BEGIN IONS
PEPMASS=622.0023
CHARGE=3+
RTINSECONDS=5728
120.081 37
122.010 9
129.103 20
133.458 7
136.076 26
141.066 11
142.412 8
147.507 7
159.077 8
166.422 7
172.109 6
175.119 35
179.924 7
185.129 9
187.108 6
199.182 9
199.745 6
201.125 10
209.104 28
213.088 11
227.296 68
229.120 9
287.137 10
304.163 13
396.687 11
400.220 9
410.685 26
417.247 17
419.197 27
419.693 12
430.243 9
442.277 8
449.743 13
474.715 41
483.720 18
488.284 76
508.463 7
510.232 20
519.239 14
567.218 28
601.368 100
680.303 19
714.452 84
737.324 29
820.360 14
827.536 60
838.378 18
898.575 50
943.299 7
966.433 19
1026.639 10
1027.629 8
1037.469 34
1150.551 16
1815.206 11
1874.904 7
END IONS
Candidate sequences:
1) AHGEGDLGTQALLLALER [0.99]
Molecular formula: C80H134N24O27
Calculated monoisotopic mass: 1862.9850 Da
Precursor mass error: +0.0 ppm
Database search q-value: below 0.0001
From protein: Probable 3-hydroxyisobutyrate dehydrogenase-like 1, mitochondrial (At4g29120, Q9SZE1)
Protein positions: 306-323
Organism: Arabidopsis thaliana
Measured neutral mass: 1862.985 Da
Annotation: int(GT-H2O) 141.07 | int(GT) 159.08 | y1 175.12 | int(AL) 185.13 | int(DL-CO) 201.13 | b2 209.10 | int(DL) 229.12 | y2-NH3 287.14 | y2 304.16 | y3-NH3 400.22 | b9-H2O(2+) 410.69 | y3 417.25 | b9(2+) 419.69 | b10-H2O(2+) 474.72 | b10(2+) 483.72 | y4 488.28 | b11-H2O(2+) 510.23 | b11(2+) 519.24 | b6 567.22 | y5 601.37 | b7 680.30 | y6 714.45 | b8 737.32 | b9-H2O 820.36 | y7 827.54 | b9 838.38 | y8 898.58 | b10 966.43 | y9 1026.64 | b11 1037.47 | b12 1150.55

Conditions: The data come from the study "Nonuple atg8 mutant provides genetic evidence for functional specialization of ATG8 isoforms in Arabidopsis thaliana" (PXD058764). Material from Arabidopsis thaliana was analysed. The sample: strain: Col-0; material: seedlings, 7-day-old; extract: streptavidin pull-down of biotinylated proteins, on-bead trypsin digest. The protease used was trypsin. Measured on Orbitrap Exploris 480 (HCD).